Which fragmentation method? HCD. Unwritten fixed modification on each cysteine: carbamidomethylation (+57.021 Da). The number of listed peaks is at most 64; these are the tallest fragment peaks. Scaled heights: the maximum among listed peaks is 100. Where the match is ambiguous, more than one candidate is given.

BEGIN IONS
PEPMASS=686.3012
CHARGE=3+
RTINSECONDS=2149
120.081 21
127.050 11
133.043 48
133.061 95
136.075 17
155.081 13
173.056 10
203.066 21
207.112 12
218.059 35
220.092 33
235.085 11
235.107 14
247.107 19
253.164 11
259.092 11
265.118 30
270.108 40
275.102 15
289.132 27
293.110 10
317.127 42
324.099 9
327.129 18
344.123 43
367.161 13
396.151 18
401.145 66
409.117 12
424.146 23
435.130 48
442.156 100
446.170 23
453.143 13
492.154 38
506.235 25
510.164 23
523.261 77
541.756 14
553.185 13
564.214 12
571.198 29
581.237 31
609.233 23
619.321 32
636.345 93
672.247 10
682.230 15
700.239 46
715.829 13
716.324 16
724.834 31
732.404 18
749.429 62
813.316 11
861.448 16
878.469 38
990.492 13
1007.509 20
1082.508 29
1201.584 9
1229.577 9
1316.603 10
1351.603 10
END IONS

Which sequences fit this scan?
EYCGVPGDGDEELLRFSN
Chance of being right: 99%

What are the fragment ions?
120.081 [imm. F]; 133.043 [imm. C(cam)]; 133.061 [y1]; 136.075 [imm. Y]; 155.081 [internal-PG]; 173.056 [internal-GD]; 203.066 [y2-NH3]; 207.112 [internal-FS-CO]; 218.059 [internal-CG]; 220.092 [y2]; 235.107 [internal-FS]; 259.092 [internal-EE]; 265.118 [a2]; 270.108 [internal-PGD]; 275.102 [b2-H2O]; 293.110 [b2]; 317.127 [internal-CGV]; 324.099 [internal-YC]; 327.129 [internal-PGDG]; 367.161 [y3]; 435.130 [b3-H2O]; 442.156 [internal-PGDGD]; 453.143 [b3]; 492.154 [b4-H2O]; 506.235 [y4-NH3]; 510.164 [b4]; 523.261 [y4]; 571.198 [internal-PGDGDE]; 581.237 [a5]; 609.233 [b5]; 619.321 [y5-NH3]; 636.345 [y5]; 715.829 [y13-H2O^2]; 716.324 [y13-NH3^2]; 724.834 [y13^2]; 732.404 [y6-NH3]; 749.429 [y6]; 861.448 [y7-NH3]; 878.469 [y7]; 990.492 [y8-NH3]; 1007.509 [y8]; 1351.603 [y12]